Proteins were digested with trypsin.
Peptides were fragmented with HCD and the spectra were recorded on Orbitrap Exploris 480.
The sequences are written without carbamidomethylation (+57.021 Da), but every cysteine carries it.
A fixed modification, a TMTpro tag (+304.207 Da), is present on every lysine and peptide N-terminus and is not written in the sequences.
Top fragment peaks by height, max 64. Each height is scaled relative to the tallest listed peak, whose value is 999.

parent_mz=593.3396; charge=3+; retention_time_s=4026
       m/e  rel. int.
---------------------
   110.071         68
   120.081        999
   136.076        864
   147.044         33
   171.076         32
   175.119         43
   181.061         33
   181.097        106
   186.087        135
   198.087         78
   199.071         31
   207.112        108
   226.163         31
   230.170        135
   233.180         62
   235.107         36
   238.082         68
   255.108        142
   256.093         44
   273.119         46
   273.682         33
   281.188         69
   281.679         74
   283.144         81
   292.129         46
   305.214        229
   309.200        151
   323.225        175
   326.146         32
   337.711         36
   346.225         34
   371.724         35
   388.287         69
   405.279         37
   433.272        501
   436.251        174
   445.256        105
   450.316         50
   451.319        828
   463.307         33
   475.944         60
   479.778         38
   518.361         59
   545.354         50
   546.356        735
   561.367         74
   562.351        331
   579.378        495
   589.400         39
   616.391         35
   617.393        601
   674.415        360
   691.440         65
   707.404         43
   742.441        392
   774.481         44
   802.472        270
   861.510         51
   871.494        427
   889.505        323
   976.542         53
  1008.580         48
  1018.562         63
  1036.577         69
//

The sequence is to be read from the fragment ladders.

The precursor at m/z 593.3396, charge 3+, has a neutral mass of 1776.997 Da.

Reading from the C-terminal end, the y series starts at water plus a proton (19.018):
y1 451.319: +432.301 = K(+304.21)
y2 579.378: +128.059 = Q
y3 742.441: +163.063 = Y
y5 976.542: +234.101 = a gap (could be A + Y, or F + S, or H + P, in either order)
Interval from the last y ion to the full peptide (MH+): 801.46 = a gap (residues unknown)

In the b series, reading runs from the N-terminus and begins at a proton (1.007):
b1 433.272: +432.265 = Q with the terminal +304.21
b2 546.356: +113.084 = L/I
b3 617.393: +71.037 = A
b4 674.415: +57.022 = G
b5 802.472: +128.057 = Q
b6 889.505: +87.033 = S
b7 1036.577: +147.072 = F
Last b -> MH+ - H2O (whole peptide): 723.42 = a gap (residues unknown)

The peptide in the match is QLAGQSFYQK, at 1777.002 Da by calculation. The steps do not tell L from I, so the letters chosen there are not shown by the ladders.

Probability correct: 99%
Fragment annotation:
120.081  imm F
136.076  imm Y
451.319  y1
546.356  b2
617.393  b3
433.272  b1
579.378  y2
871.494  b6-H2O
742.441  y3
674.415  b4
562.351  y2-NH3
889.505  b6
802.472  b5
305.214  intact tag
255.108  int. GQS-H2O
186.087  int. GQ
207.112  int. SF-CO
445.256  y4++
561.367  y2-H2O
281.679  y2-NH3++
1036.577  b7
1018.562  b7-H2O
518.361  a2
976.542  y5
861.510  a6
1008.580  a7
273.119  int. GQS
292.129  int. YQ
774.481  a5
589.400  a3
405.279  a1
235.107  int. SF
371.724  y3++
226.163  y1++